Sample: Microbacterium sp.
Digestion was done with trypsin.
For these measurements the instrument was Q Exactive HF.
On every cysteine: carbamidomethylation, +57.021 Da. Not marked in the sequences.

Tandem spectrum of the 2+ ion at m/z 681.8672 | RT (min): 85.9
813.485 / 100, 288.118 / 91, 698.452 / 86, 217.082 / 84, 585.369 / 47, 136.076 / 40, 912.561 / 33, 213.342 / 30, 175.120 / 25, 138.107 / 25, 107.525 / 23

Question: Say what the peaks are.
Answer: {"175.120": "y1 +R", "585.369": "y5", "698.452": "y6 +I", "813.485": "y7 +D", "912.561": "y8 +V", "217.082": "b2 +TD", "288.118": "b3 +A", "136.076": "imm Y"}

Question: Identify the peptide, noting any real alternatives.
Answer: TDAYVDIPTIVR
Certainty: 99%

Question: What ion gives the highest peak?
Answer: m/z 813.485 is labelled y7, which refers to the last 7 residues (DIPTIVR), charge 1+.

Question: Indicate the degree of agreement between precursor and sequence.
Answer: Theoretical m/z = 681.8668, thus error = +0.6 ppm.